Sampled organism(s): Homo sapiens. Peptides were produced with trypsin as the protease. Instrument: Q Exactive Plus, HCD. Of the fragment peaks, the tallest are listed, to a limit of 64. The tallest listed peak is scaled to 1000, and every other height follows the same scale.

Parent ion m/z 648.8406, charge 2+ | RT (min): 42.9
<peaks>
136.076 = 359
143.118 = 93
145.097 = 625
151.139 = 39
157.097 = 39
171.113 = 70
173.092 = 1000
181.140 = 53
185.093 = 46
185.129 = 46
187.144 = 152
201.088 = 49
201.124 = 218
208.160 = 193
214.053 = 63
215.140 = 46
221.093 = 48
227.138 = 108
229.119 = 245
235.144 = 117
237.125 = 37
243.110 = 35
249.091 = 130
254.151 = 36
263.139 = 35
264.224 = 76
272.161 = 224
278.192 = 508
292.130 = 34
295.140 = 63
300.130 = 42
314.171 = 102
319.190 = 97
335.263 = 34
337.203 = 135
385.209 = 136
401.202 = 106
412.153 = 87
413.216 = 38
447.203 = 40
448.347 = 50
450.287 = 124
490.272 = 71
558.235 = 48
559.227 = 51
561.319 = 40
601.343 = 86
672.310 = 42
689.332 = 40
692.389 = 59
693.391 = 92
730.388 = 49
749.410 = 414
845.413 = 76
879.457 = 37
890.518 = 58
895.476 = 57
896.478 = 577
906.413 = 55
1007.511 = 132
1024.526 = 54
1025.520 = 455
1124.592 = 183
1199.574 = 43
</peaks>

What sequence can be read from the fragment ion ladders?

Since the precursor at m/z 648.8406 has charge 2+, its neutral mass is 1295.667 Da.

y ions, from the C-terminus, starting at water plus a proton (19.018):
y1 151.139: +132.121 = K(+4.03)
y2 208.160: +57.021 = G
y3 337.203: +129.043 = E
y4 450.287: +113.084 = L/I
y6 692.389: +242.102 = maybe N + Q; order not shown
y7 749.410: +57.021 = G
y8 896.478: +147.068 = F
y9 1025.520: +129.042 = E
y10 1124.592: +99.072 = V
Remainder from the last y ion to MH+: 172.08 = maybe A + T; order not shown

Here is the b series, read from the N-terminus and starting from a proton (1.007):
b2 173.092: +172.085 = maybe A + T; order not shown
b3 272.161: +99.069 = V
b4 401.202: +129.041 = E

What the steps support is {172.085}VEFG{242.102}LEGK(+4); they leave the rest open. L = Leu or Ile.

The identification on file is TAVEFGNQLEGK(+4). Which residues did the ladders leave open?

172.085: TA, 172.085 by calculation
242.102: NQ, 242.102 by calculation
Calculated mass 1295.666 Da; observed 1295.667 Da.

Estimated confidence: 99%
Assignments: 151.139 -> y1, 208.160 -> y2, 337.203 -> y3, 450.287 -> y4, 692.389 -> y6, 749.410 -> y7, 896.478 -> y8, 1025.520 -> y9, 1124.592 -> y10, 173.092 -> b2, 272.161 -> b3, 401.202 -> b4, 319.190 -> y3-H2O, 561.319 -> y5-NH3, 879.457 -> y8-NH3, 1007.511 -> y9-H2O, 254.151 -> b3-H2O, 145.097 -> a2, 143.118 -> internal AV-CO, 171.113 -> internal AV, 201.124 -> internal VE-CO, 229.119 -> internal VE, 243.110 -> internal NQ, 300.130 -> internal GNQ, 413.216 -> internal GNQL, 447.203 -> internal FGNQ